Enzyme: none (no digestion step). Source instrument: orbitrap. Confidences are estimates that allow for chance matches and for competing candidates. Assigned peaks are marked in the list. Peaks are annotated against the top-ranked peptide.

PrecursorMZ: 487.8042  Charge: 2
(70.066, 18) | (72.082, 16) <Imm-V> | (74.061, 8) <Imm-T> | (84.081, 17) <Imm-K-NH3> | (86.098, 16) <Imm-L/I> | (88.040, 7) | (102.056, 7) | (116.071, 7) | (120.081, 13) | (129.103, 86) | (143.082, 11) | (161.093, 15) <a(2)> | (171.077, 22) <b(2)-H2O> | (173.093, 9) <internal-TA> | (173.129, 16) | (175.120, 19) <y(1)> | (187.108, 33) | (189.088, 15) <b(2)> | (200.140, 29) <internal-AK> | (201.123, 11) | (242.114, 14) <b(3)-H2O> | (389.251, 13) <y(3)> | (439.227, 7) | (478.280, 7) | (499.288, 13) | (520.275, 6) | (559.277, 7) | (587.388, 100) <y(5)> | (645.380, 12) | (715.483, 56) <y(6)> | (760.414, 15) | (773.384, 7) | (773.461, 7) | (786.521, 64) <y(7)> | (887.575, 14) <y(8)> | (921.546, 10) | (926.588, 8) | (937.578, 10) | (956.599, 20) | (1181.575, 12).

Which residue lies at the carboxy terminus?
The residue is arginine (R).

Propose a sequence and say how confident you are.
STAKVVLTR (99%)

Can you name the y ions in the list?
y1, y3, y5, y6, y7 and y8.

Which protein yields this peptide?
Tyrosine-protein phosphatase non-receptor type substrate 1 (SIRPA, P78324), residues 211 to 219; the same sequence is also encoded elsewhere (other genes: 1).

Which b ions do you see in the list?
b2.